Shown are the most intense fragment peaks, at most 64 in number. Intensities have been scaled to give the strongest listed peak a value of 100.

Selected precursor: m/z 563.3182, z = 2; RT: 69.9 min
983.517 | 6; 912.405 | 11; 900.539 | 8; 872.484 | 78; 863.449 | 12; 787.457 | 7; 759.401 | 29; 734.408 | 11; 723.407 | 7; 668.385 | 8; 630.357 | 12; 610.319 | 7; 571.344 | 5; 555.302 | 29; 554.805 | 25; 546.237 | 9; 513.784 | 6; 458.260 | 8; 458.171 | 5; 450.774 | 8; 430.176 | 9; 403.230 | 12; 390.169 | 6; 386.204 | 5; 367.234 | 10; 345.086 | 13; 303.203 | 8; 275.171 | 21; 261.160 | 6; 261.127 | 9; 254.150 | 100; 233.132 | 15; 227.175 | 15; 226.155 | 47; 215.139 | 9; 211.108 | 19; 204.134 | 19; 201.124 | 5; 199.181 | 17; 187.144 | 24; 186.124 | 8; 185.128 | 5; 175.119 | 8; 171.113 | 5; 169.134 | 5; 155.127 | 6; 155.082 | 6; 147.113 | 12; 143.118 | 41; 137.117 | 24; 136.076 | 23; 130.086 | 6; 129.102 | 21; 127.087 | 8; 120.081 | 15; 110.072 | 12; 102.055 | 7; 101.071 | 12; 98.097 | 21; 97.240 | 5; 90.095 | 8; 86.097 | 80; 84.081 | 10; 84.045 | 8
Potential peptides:
- [Delta:H(2)C(2)]-VQLENIQAGK (0.90)
PTMs: an acetaldehyde adduct on the N-terminus
Calculated mass: 1124.6190 Da
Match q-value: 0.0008
From protein: T-complex protein 1 subunit gamma (CCT3, P48605)
Neutral mass: 1124.622 Da
Order not shown by the fragments: V1-Q2
Peak labels:
983.517 | 6 <y9-NH3>; 912.405 | 11 <unknown>; 900.539 | 8 <unknown>; 872.484 | 78 <y8>; 863.449 | 12 <unknown>; 787.457 | 7 <unknown>; 759.401 | 29 <y7>; 734.408 | 11 <unknown>; 723.407 | 7 <b6>; 668.385 | 8 <unknown>; 630.357 | 12 <y6>; 610.319 | 7 <b5>; 571.344 | 5 <unknown>; 555.302 | 29 <precursor-NH3²⁺ M+1>; 554.805 | 25 <precursor-NH3²⁺>; 546.237 | 9 <unknown>; 513.784 | 6 <unknown>; 458.260 | 8 <unknown>; 458.171 | 5 <unknown>; 450.774 | 8 <unknown>; 430.176 | 9 <unknown>; 403.230 | 12 <y4>; 390.169 | 6 <unknown>; 386.204 | 5 <y4-NH3>; 367.234 | 10 <b3>; 345.086 | 13 <unknown>; 303.203 | 8 <unknown>; 275.171 | 21 <y3>; 261.160 | 6 <unknown>; 261.127 | 9 <unknown>; 254.150 | 100 <b2>; 233.132 | 15 <unknown>; 227.175 | 15 <unknown>; 226.155 | 47 <a2>; 215.139 | 9 <unknown>; 211.108 | 19 <unknown>; 204.134 | 19 <y2>; 201.124 | 5 <unknown>; 199.181 | 17 <unknown>; 187.144 | 24 <unknown>; 186.124 | 8 <y2-H2O>; 185.128 | 5 <unknown>; 175.119 | 8 <unknown>; 171.113 | 5 <unknown>; 169.134 | 5 <unknown>; 155.127 | 6 <unknown>; 155.082 | 6 <unknown>; 147.113 | 12 <y1>; 143.118 | 41 <unknown>; 137.117 | 24 <unknown>; 136.076 | 23 <unknown>; 130.086 | 6 <y1-NH3>; 129.102 | 21 <y1-H2O>; 127.087 | 8 <unknown>; 120.081 | 15 <unknown>; 110.072 | 12 <unknown>; 102.055 | 7 <imm(E)>; 101.071 | 12 <imm(Q)>; 98.097 | 21 <a1>; 97.240 | 5 <unknown>; 90.095 | 8 <unknown>; 86.097 | 80 <imm(L/I)>; 84.081 | 10 <imm(K-NH3)>; 84.045 | 8 <imm(E-H2O)>

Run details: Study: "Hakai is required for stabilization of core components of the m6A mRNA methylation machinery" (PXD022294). The sample was prepared from Drosophila melanogaster. Proteolytic enzyme: trypsin. Precursors were fragmented using HCD; instrument: Q Exactive Plus.